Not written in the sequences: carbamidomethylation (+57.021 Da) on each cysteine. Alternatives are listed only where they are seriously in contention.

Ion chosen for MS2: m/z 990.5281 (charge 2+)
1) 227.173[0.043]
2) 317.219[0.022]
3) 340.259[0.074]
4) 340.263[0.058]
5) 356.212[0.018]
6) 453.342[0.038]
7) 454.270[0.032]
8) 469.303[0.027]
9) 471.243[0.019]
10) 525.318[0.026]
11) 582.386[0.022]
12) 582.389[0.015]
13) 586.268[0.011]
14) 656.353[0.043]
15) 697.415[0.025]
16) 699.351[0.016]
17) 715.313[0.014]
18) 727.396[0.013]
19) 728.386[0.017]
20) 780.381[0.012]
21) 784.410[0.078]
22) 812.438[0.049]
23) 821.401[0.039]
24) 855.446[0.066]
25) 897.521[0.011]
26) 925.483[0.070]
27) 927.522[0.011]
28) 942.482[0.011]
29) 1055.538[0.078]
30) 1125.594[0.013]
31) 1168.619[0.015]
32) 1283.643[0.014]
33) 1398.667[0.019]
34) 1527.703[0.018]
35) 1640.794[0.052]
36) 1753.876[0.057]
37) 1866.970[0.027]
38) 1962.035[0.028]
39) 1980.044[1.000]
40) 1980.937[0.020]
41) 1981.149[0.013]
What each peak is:
* 317.219 = y3 +GLK
* 454.270 = y4 +H
* 525.318 = y5 +A
* 656.353 = y6 +M
* 727.396 = y7 +A
* 784.410 = y8 +G
* 855.446 = y9 +A
* 1055.538 = y11 +EA
* 1168.619 = y12 +L
* 1283.643 = y13 +D
* 1398.667 = y14 +D
* 1527.703 = y15 +E
* 1640.794 = y16 +I
* 1753.876 = y17 +I
* 1866.970 = y18 +L
* 227.173 = b2 +IL
* 340.259 = b3 +I
* 453.342 = b4 +I
* 582.386 = b5 +E
* 697.415 = b6 +D
* 812.438 = b7 +D
* 1125.594 = b10 +LEA
* 925.483 = y18-NH3++
* 1980.044 = precursor
* 469.303 = LIIE internal
* 471.243 = IIED internal
Best candidate: ILIIEDDLEAAGAMAHGLK
P(correct): 99%
Modifications: none; Error: +1.0 ppm; Backbone bonds with an ion: 15 of 18; Precursor neutral mass: 1979.042 Da

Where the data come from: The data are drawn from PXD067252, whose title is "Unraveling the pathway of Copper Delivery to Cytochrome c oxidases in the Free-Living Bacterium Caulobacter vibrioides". The sample comes from Caulobacter vibrioides NA1000. Recorded for this sample: strain: NA1000; material: whole cells. The enzyme used for digestion was trypsin. Data acquired on timsTOF Pro.